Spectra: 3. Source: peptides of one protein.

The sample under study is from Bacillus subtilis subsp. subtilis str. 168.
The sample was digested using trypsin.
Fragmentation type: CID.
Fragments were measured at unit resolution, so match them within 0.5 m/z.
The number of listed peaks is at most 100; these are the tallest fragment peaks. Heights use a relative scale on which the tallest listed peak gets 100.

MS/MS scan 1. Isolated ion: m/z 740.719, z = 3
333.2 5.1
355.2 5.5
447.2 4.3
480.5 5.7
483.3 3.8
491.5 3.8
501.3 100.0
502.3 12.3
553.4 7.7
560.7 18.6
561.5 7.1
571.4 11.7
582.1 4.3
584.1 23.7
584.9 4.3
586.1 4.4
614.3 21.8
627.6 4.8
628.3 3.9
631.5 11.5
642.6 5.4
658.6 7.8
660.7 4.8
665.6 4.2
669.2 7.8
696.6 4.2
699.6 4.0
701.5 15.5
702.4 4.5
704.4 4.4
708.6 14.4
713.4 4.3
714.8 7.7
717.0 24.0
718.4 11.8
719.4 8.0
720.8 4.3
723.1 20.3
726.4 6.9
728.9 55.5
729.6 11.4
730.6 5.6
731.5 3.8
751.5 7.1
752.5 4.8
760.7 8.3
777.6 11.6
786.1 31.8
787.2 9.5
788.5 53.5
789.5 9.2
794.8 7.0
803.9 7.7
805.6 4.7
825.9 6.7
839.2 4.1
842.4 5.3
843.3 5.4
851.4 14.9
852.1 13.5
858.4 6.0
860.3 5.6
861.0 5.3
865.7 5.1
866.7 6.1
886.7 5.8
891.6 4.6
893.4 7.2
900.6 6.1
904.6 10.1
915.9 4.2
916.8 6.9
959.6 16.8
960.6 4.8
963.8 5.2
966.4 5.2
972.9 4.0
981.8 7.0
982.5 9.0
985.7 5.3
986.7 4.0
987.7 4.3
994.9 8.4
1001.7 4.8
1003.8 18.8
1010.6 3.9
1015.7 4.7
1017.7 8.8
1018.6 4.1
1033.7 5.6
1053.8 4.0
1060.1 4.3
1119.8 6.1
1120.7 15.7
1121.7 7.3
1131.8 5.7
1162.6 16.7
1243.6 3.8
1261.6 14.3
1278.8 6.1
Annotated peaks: 333.2 is y3; 483.3 is y5-H2O; 501.3 is y5; 502.3 is y5 13C; 553.4 is b6-H2O; 571.4 is b6; 584.1 is y16³⁺; 614.3 is y6; 631.5 is b12²⁺; 701.5 is y7; 702.4 is y7 13C; 708.6 is y13²⁺; 717.0 is b13²⁺; 760.7 is b14²⁺; 788.5 is y8; 789.5 is y8 13C; 904.6 is b9; 959.6 is y9; 960.6 is y9 13C; 1003.8 is y19²⁺; 1060.1 is y20²⁺; 1162.6 is b11; 1261.6 is b12
ID: TLGEAVSFVEEVK(+43.01)SSIPAADK
Reliability: 90%

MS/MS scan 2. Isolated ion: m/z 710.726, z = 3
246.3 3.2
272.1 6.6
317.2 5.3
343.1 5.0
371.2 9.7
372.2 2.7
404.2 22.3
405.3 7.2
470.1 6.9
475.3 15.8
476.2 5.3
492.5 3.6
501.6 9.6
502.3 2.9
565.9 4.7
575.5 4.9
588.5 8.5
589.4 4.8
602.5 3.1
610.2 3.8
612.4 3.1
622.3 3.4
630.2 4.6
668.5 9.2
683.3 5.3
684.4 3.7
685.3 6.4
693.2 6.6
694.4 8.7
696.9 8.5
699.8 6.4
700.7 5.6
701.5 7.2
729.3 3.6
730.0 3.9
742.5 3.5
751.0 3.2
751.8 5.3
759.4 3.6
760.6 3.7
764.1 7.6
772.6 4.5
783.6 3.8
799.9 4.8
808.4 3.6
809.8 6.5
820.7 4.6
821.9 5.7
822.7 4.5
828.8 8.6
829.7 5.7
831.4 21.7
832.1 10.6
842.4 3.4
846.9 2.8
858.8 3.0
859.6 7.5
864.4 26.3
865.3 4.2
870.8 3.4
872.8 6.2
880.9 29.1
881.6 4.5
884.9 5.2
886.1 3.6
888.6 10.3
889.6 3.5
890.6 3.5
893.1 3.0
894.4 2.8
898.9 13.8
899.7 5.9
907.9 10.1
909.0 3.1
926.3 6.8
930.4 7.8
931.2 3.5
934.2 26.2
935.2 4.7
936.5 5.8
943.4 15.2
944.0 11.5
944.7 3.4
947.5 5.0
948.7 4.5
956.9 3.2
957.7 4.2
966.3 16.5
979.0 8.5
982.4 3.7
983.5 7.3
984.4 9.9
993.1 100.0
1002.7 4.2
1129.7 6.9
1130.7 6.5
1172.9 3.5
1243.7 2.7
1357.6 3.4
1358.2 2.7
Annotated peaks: 246.3 is y2; 272.1 is b3; 317.2 is y3; 371.2 is b4; 372.2 is b4 13C; 404.2 is y4; 405.3 is y4 13C; 475.3 is y5; 476.2 is y5 13C; 588.5 is y6; 630.2 is b6; 683.3 is b7-H2O; 701.5 is b7; 751.0 is y14²⁺; 759.4 is y7; 828.8 is b15²⁺; 831.4 is y15²⁺; 864.4 is b16²⁺; 880.9 is y16²⁺; 888.6 is y8; 889.6 is y8 13C; 898.9 is b17-H2O²⁺ or b17-NH3²⁺; 907.9 is b17²⁺; 934.2 is b18-H2O²⁺; 943.4 is b18²⁺; 982.4 is b10
ID: AEAVVC(+57.02)APALFLEK(+43.01)LASAVK
Reliability: 90%

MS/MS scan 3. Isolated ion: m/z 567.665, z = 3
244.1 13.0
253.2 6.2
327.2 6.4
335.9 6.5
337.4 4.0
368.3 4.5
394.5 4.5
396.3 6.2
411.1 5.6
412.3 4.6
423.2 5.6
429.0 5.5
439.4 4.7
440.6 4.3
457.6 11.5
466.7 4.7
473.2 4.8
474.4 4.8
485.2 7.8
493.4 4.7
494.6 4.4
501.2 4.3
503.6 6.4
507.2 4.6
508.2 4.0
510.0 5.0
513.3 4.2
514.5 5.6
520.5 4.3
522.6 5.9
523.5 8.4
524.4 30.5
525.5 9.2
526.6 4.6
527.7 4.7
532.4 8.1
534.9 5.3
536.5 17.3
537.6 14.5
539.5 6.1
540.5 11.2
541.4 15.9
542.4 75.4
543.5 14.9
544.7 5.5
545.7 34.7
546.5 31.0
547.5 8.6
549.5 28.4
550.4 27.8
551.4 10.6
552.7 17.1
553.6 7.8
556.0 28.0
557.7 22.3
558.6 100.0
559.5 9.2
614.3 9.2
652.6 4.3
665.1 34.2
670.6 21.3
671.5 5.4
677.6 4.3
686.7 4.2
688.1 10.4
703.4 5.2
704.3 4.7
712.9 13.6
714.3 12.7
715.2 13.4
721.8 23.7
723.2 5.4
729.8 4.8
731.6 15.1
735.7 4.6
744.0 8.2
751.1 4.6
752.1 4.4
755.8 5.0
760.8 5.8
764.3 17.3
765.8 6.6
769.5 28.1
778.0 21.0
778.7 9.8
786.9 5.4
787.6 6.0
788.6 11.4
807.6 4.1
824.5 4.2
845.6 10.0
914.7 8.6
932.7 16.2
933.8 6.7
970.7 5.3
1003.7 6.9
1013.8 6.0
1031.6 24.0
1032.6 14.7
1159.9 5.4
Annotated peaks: 327.2 is b2; 429.0 is y8²⁺; 457.6 is y9²⁺; 524.4 is y5-H2O; 525.5 is y5-H2O 13C; 540.5 is a4; 542.4 is y5; 543.5 is y5 13C; 558.6 is y11-H2O²⁺; 670.6 is y6; 671.5 is y6 13C; 688.1 is y13²⁺; 721.8 is b13²⁺; 731.6 is b5; 778.0 is b14²⁺; 788.6 is b6; 845.6 is b7; 932.7 is b8; 933.8 is b8 13C; 970.7 is y10; 1031.6 is b9; 1032.6 is b9 13C; 1159.9 is b10
ID: (+57.02)-LRIQYGGSVKPANIK
Reliability: 85%
Runners-up: something unlisted (15%)

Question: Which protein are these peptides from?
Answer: Triosephosphate isomerase (tpiA, P27876).

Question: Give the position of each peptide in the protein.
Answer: TLGEAVSFVEEVKSSIPAADK (15-35), AEAVVCAPALFLEKLASAVK (36-55), LRIQYGGSVKPANIK (206-220).

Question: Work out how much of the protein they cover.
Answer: Covered: 56 of 253 residues = 22%.